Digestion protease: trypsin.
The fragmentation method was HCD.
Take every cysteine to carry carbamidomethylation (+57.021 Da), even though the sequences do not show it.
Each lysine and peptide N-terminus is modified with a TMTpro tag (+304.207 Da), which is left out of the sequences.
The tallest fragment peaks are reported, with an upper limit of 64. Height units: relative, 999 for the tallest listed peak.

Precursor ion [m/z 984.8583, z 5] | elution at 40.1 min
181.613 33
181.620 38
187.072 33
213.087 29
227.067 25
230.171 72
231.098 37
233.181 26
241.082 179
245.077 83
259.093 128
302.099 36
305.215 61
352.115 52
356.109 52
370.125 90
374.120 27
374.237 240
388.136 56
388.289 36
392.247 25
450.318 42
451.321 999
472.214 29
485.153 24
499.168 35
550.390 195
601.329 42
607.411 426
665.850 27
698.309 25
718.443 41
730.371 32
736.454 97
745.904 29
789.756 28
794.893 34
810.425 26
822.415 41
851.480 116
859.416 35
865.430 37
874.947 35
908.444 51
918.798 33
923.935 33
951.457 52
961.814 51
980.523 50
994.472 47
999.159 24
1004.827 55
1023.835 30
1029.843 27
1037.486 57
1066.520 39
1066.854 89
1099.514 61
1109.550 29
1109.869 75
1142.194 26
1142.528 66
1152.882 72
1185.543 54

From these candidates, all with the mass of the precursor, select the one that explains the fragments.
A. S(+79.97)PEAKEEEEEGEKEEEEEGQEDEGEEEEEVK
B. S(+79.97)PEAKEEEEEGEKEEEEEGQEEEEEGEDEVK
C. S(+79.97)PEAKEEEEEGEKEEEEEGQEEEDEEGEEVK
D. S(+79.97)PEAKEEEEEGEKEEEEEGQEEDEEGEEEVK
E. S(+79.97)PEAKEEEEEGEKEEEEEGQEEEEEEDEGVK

Select E (S(+79.97)PEAKEEEEEGEKEEEEEGQEEEEEEDEGVK). The b and y ion matches total 17 for A, 19 for B, 17 for C, 17 for D and 21 for E.

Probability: 0.99
Peak assignments: internal EG = 187.072; internal ED-H2O = 227.067; internal EE-CO = 231.098; internal EE-H2O = 241.082; internal ED = 245.077; internal EE = 259.093; internal DEG = 302.099; intact tag = 305.215; internal EED-H2O = 356.109; internal EEE-H2O = 370.125; internal EED = 374.120; internal EEE = 388.136; y1 = 451.321; b1 = 472.214; y2 = 550.390; b5^2+ = 601.329; y3 = 607.411; b6^2+ = 665.850; b3 = 698.309; y4-H2O = 718.443; b7^2+ = 730.371; y4 = 736.454; b8-H3PO4^2+ = 745.904; b8^2+ = 794.893; b9-H3PO4^2+ = 810.425; b13^3+ = 822.415; y5 = 851.480; b9^2+ = 859.416; b14^3+ = 865.430; b10-H3PO4^2+ = 874.947; b15^3+ = 908.444; b10^2+ = 923.935; b16^3+ = 951.457; y6 = 980.523; b17^3+ = 994.472; b18^3+ = 1037.486; b21^3+ = 1142.194; b21^3+ isotope = 1142.528